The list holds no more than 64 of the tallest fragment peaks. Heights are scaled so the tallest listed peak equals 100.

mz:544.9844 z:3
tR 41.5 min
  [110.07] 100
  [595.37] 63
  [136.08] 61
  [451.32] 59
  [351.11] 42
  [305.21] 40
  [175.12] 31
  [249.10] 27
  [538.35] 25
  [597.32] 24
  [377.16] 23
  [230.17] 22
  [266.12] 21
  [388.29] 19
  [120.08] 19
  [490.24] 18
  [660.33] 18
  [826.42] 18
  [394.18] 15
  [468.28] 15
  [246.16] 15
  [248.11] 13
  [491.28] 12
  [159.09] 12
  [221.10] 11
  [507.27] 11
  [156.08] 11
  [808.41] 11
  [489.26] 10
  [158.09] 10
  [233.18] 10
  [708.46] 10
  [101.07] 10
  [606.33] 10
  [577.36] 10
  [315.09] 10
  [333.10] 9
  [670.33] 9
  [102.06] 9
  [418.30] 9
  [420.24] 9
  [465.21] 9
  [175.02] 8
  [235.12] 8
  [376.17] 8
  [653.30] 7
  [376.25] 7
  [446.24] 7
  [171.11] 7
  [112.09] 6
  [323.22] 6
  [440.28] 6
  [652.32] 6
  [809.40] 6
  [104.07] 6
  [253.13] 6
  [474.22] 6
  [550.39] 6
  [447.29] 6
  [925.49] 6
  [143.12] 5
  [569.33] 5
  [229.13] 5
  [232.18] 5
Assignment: QHQLYVGVLGSK[+304.2071]
Estimated probability: 99%
Mods: a TMTpro tag on K12
Formula: C68[13C]7H122N18[15N]2O20
Mass error: -0.4 ppm
Cleavages seen: 9 of 11
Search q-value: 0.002
Taxon: Homo sapiens
Peak assignments: y1 = 451.32, y2 = 538.35, y3 = 595.37, y4 = 708.46, b2 = 266.12, b3 = 394.18, b4 = 507.27, b5 = 670.33, b7 = 826.42, b8 = 925.49, y3-H2O = 577.36, b2-H2O = 248.11, b2-NH3 = 249.10, b3-H2O = 376.17, b3-NH3 = 377.16, b4-H2O = 489.26, b4-NH3 = 490.24, b5-H2O = 652.32, b5-NH3 = 653.30, b7-H2O = 808.41, b7-NH3 = 809.40, a1 = 101.07, int LG-CO = 143.12, int LG = 171.11, Imm-H = 110.07, Imm-Y = 136.08, intact tag = 305.21

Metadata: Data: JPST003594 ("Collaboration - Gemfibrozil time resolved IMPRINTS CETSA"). The material is from Homo sapiens. Time-resolved IMPRINTS-CETSA (thermal shift proteomics) study of PC3 prostate cancer cells treated with 1 mM gemfibrozil, to find proteins whose thermal stability changes over time after treatment. DMSO control and four treatment times (30 min, 2 h, 6 h, 12 h) in three biological replicates were TMT16-multiplexed per heating temperature and fractionated before LC-MS. PC3 cells treated with gemfibrozil or DMSO, heat-challenged at several temperatures, soluble proteins digested, TMT16 labelled and pooled per temperature, fractionated offline, analysed on a Q Exactive. The sample: strain: PC3; fraction: 12. The proteins had been digested by trypsin. The spectra come from Q Exactive, and fragmentation was by HCD.